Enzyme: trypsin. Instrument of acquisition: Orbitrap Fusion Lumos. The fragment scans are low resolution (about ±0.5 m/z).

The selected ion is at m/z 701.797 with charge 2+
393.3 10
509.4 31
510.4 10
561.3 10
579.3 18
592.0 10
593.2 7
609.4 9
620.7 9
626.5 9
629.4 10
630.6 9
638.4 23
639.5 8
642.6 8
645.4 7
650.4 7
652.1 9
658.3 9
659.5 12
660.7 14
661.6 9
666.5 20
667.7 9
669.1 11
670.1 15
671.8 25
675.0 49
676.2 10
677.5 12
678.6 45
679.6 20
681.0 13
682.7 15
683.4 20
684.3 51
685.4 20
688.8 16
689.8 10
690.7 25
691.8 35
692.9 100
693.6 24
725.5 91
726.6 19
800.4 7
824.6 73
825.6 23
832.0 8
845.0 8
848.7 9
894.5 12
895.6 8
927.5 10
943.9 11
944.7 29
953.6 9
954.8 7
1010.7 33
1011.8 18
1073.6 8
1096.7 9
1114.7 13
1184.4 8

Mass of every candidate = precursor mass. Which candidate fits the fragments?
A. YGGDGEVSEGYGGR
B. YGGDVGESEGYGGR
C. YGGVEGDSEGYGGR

The answer is A. b and y ion matches: 13 for A, 10 for B and 8 for C.

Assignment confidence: confident, 99%
Marked peaks: 393.3 b4, 509.4 y5, 510.4 y5 13C, 561.3 b6-H2O, 579.3 b6, 592.0 y12^2, 638.4 y6, 639.5 y6 13C, 650.4 a7, 678.6 b7, 679.6 b7 13C, 692.9 prec-H2O^2, 725.5 y7, 726.6 y7 13C, 824.6 y8, 825.6 y8 13C, 894.5 b9, 895.6 b9 13C, 953.6 y9, 1010.7 y10, 1011.8 y10 13C, 1114.7 b11